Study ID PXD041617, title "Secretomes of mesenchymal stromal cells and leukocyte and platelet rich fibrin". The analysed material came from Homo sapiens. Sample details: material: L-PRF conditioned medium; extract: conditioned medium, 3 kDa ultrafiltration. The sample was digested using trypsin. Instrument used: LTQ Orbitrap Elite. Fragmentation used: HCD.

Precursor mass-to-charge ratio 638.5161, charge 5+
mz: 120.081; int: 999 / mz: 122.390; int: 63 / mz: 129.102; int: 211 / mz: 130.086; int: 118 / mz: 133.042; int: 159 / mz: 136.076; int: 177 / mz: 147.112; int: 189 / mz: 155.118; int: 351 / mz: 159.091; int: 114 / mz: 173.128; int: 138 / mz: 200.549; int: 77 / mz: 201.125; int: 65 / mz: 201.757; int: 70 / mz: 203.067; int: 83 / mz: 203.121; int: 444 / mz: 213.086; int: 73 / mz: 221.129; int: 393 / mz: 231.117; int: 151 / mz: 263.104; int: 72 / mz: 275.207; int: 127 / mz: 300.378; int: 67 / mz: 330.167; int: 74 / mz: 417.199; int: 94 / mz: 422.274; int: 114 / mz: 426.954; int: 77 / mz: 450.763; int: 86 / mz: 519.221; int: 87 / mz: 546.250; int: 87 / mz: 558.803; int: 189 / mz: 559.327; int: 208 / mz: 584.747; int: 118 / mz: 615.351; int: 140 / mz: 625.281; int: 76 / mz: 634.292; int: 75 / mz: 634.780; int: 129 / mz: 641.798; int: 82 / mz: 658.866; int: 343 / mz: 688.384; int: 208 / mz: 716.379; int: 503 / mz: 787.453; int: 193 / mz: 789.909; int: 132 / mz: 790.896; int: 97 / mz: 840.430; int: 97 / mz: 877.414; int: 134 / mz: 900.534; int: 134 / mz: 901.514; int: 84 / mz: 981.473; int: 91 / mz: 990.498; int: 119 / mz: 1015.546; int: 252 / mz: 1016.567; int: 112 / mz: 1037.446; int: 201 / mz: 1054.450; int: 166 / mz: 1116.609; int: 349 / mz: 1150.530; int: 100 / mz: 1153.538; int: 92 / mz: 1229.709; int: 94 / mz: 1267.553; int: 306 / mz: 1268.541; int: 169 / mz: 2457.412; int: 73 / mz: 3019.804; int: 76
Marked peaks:
y1 +K: 147.112
y2 +K: 275.207
y3 +F: 422.274
y4 +H: 559.327
y5 +E: 688.384
y6 +V: 787.453
y7 +L: 900.534
y7^2+: 450.763
y8 +D: 1015.546
y9 +T: 1116.609
y9^2+: 558.803
y10 +L: 1229.709
y10^2+: 615.351
y11^2+ +S: 658.866
y12^2+ +D: 716.379
y13^2+ +F: 789.909
y14^2+ +T: 840.430
b2 +VM: 231.117
b9: 1054.450
b12 +VGG: 1267.553
b12^2+: 634.292
y1-H2O: 129.102
y1-NH3: 130.086
b9-NH3^2+: 519.221
b12-H2O^2+: 625.281
a2: 203.121
int(TV-CO): 173.128
int(TV): 201.125
int(DS): 203.067
int(FD): 263.104
int(LTD): 330.167
int(DSLT): 417.199
imm(F): 120.081
imm(C(cam)): 133.042
imm(Y): 136.076
Call: VMC[Carbamidomethyl]EGGRYTVGGLETFDSLTDLVEHFKK, probability 0.99
PTMs: carbamidomethylation on C3 | Chemical formula: C140H218N36O45S2 | Theoretical neutral mass: 3187.5318 Da | Mass error: +3.9 ppm | From protein: Tyrosine-protein phosphatase non-receptor type 6 (PTPN6, P29350) | Protein positions: 169-196